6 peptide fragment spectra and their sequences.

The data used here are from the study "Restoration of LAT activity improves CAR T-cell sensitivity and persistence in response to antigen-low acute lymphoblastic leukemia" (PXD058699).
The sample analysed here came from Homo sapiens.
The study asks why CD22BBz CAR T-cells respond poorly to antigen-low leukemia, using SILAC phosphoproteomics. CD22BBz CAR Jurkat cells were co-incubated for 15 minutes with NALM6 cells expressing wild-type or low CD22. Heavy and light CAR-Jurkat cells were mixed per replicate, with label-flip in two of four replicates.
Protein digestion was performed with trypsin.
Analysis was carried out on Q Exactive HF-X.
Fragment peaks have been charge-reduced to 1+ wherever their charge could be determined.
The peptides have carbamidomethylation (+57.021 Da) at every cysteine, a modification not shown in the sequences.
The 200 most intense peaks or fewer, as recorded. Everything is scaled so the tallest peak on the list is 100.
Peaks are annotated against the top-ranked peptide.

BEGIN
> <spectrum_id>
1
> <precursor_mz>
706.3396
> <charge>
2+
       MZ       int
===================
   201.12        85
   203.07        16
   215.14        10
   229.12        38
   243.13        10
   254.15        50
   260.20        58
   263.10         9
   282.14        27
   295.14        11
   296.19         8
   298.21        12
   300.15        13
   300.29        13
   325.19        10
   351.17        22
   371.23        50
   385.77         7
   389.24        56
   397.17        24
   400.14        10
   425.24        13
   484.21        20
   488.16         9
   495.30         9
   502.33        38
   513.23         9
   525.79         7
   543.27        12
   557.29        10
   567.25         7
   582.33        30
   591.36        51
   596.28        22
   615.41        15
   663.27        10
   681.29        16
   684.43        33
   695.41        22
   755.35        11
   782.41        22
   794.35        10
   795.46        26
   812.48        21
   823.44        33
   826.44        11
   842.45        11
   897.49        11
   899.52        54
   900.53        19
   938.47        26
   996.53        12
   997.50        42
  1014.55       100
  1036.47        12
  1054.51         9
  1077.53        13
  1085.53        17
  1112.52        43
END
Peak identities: 201.12: internal ID-CO, 203.07: internal DS, 215.14: internal IE-CO, 229.12: internal ID, 243.13: internal IE, 260.20: y2, 282.14: b3-H2O, 300.15: b3, 371.23: y3-H2O, 389.24: y3, 397.17: b4-H2O, 484.21: b5-H2O, 502.33: y4, 615.41: y5, 684.43: y6-H3PO4, 782.41: y6, 812.48: y7-H3PO4, 899.52: y8-H3PO4, 997.50: y8, 1014.55: y9-H3PO4, 1054.51: b10-H3PO4, 1112.52: y9
Assignment: EGIDSQS(+79.97)LIELK
Certainty: confident
Also possible: n/a

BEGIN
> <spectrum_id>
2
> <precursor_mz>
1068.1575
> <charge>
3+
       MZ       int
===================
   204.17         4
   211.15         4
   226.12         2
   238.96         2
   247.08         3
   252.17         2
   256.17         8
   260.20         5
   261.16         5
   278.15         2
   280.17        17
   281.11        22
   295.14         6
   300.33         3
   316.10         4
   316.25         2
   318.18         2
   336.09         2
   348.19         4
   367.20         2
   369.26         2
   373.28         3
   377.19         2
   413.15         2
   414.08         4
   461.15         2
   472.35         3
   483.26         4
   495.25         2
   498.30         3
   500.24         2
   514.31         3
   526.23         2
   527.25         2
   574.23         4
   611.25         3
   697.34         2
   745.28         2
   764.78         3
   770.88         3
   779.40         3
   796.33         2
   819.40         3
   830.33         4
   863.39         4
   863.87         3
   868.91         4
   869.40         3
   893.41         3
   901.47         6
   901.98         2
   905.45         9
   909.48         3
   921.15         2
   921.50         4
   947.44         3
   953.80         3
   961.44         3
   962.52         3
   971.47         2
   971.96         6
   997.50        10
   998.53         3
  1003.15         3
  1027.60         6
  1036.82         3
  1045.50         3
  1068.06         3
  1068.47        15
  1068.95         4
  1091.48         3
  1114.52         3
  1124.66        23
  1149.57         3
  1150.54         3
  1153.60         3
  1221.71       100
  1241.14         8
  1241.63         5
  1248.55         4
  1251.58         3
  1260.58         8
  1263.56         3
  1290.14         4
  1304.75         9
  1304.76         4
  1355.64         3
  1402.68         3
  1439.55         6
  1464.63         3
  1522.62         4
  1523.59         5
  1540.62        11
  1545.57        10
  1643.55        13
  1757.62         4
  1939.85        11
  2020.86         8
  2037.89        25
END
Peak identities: 247.08: b2, 260.20: y2, 316.10: b3-H3PO4, 373.28: y3, 413.15: b4-H3PO4, 414.08: b3, 472.35: y4, 514.31: y9^2, 526.23: b5-H3PO4, 901.47: y16^2, 1027.60: y9, 1124.66: y10, 1221.71: y11, 1241.14: y23-H3PO4^2, 1241.63: y23-H3PO4^2 13C, 1290.14: y23^2, 1304.75: y12-H3PO4
Assignment: DMS(+79.97)PLSETEM(+15.99)ALGKDVT(+79.97)PPPETEVVLIK
Certainty: fairly confident
Also possible: n/a

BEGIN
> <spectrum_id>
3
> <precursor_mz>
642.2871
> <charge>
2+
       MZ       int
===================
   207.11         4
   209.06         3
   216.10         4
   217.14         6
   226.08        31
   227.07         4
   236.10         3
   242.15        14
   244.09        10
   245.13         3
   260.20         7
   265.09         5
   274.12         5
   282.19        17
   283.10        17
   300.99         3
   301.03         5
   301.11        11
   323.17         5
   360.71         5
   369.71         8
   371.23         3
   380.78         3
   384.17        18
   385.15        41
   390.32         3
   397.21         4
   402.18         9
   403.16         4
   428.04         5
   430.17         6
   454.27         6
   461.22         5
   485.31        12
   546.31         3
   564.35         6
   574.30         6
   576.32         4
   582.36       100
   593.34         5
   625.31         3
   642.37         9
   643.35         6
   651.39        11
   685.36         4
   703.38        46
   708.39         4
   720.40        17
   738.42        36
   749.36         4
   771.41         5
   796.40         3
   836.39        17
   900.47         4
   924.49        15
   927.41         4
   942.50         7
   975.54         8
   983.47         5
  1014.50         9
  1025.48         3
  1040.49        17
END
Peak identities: 216.10: a2, 226.08: b2-H2O, 227.07: b2-NH3, 242.15: internal QI, 244.09: b2, 260.20: y2, 283.10: b3-H2O, 301.11: b3, 323.17: internal PPQ, 369.71: y7-H3PO4^2, 371.23: y3-NH3, 430.17: b4-H2O, 485.31: y4, 582.36: y5, 651.39: y6-H3PO4, 738.42: y7-H3PO4, 749.36: y6, 836.39: y7, 942.50: y9-H3PO4, 983.47: y8, 1040.49: y9
Assignment: ENGFSS(+79.97)PPQIK
Certainty: confident
Also possible: n/a

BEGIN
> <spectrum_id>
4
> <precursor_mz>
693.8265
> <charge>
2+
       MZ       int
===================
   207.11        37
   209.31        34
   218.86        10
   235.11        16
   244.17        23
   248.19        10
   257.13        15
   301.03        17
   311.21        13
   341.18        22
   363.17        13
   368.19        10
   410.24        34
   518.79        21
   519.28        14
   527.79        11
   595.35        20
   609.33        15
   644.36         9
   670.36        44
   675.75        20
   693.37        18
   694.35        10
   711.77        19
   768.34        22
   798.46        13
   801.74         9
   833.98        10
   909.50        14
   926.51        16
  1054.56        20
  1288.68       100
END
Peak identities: 207.11: a2, 235.11: b2, 244.17: y2, 257.13: internal QQ, 363.17: b3, 410.24: y4-H3PO4, 527.79: y9-H3PO4^2, 609.33: y10-H3PO4^2, 670.36: y6-H3PO4, 768.34: y6, 798.46: y7-H3PO4, 926.51: y8-H3PO4, 1054.56: y9-H3PO4
Assignment: AYQQKPYPS(+79.97)PK
Certainty: confident
Also possible: n/a

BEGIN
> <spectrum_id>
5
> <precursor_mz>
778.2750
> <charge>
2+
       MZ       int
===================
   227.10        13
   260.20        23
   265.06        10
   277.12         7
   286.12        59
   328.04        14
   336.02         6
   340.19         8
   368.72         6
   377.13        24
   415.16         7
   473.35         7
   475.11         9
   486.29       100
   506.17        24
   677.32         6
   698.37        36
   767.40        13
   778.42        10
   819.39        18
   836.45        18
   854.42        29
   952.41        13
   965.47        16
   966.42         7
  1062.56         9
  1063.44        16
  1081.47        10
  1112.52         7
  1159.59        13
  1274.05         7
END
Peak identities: 227.10: internal PE, 260.20: y2, 265.06: internal S(+79.97)P, 277.12: internal FE, 328.04: b2, 340.19: internal PEL, 377.13: b3-H3PO4, 475.11: b3, 486.29: y4, 506.17: b4-H3PO4, 698.37: y6, 767.40: y7-H3PO4, 952.41: y8, 1063.44: y9-H2O
Assignment: S(+79.97)CFESS(+79.97)PDPELK
Certainty: fairly confident
Also possible: n/a

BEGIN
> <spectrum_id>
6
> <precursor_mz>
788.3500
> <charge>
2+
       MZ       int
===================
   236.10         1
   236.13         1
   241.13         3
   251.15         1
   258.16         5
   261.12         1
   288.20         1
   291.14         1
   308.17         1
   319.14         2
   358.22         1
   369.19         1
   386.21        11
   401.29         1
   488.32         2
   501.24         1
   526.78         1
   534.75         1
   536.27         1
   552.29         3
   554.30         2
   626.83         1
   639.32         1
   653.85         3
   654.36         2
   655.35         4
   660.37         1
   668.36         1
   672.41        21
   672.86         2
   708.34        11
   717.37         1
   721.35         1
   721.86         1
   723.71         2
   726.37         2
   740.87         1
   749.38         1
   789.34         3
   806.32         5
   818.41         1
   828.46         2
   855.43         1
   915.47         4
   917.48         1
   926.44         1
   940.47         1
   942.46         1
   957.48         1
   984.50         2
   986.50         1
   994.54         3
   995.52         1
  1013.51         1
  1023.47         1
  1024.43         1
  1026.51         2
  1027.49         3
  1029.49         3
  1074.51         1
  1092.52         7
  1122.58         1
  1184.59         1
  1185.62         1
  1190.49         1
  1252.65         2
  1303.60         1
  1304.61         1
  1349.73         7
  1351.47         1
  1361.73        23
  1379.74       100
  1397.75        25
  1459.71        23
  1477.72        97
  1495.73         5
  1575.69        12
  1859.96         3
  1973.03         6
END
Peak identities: 241.13: b2-NH3, 258.16: b2, 288.20: y2, 358.22: a3, 369.19: b3-NH3, 386.21: b3, 401.29: y3, 488.32: y4, 552.29: b5-H3PO4, 639.32: b6-H3PO4, 672.41: y6, 806.32: b7-H3PO4, 828.46: y8-H3PO4, 926.44: y8, 1092.52: y10-H3PO4, 1190.49: y10, 1303.60: b12-H3PO4, 1575.69: precursor
Assignment: TRQPS(+79.97)SS(+79.97)PSSIIR
Certainty: fairly confident
Also possible: n/a